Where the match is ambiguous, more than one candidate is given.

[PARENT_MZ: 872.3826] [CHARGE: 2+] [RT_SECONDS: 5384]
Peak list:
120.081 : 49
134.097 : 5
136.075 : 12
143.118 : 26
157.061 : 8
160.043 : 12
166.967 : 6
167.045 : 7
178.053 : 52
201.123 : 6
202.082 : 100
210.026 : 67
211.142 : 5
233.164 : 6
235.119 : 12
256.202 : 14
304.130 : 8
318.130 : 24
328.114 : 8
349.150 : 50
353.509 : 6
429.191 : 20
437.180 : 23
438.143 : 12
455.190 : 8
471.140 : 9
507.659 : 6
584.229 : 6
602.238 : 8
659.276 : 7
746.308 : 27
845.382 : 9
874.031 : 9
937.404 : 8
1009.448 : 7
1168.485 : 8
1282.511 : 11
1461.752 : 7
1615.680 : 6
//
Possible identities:
- SNFLNC(+57.02)YVSGFHPSD (90%)
Intensity explained: 55%
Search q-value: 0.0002
Stretches of unproven order: S1-N2, C6-Y7, G10-F11, P13-D15
Peak assignments:
imm(F): 120.081
imm(Y): 136.075
b2: 202.082
internal HP: 235.119
y3: 318.130
b3: 349.150
internal SGFH: 429.191
y4-H2O: 437.180
internal NC(+57.02)Y: 438.143
y4: 455.190
y6: 659.276
y7: 746.308
y8: 845.382
y10: 1168.485
y11: 1282.511

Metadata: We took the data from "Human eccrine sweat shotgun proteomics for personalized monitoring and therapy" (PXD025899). Species: Homo sapiens. Sample details: run type: pooled QC. The sample was digested using trypsin. Fragment spectra were generated by HCD and measured on Q Exactive Plus.